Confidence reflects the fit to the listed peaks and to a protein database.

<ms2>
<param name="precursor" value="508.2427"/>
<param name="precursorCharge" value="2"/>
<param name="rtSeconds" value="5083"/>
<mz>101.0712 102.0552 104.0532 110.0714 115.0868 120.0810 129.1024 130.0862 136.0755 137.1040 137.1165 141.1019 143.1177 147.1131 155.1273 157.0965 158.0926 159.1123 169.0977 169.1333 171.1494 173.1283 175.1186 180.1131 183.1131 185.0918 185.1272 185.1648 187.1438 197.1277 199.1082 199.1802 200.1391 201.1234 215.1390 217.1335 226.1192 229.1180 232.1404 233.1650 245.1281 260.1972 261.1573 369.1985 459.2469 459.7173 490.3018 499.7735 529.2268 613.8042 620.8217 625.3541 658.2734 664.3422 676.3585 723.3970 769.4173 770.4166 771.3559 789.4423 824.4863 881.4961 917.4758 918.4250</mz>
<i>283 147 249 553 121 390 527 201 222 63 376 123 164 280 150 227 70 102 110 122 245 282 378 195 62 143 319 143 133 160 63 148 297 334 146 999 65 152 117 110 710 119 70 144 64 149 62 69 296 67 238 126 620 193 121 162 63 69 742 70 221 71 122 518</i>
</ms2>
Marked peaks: 102.0552 imm(E); 110.0714 imm(H); 120.0810 imm(F); 158.0926 y1-NH3+; 175.1186 y1+; 217.1335 a2+; 232.1404 y2+; 233.1650 int. FI-CO; 245.1281 b2+; 261.1573 int. FI; 369.1985 y3+; 459.7173 y7++; 529.2268 y4+; 658.2734 y5+; 771.3559 y6+; 918.4250 y7+
What it could be:
1. PFIEC(+57.02)HGR: moderate, 80%
2. PFLEC(+57.02)HGR: very weak, 20%
These differ only by I and L, which have the same mass.

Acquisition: The sample material stems from Homo sapiens. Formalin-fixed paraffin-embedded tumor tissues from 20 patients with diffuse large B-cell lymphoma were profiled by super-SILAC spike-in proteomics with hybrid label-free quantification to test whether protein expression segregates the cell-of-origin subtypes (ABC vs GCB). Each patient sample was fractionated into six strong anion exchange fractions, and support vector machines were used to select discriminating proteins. The sample: material: formalin-fixed paraffin-embedded tumor tissue; clinical group: diffuse large B-cell lymphoma; mixed: patient tumor and super-SILAC cell line standard; extract: tryptic peptides, strong anion exchange fractionation. Spectra were acquired by HCD fragmentation.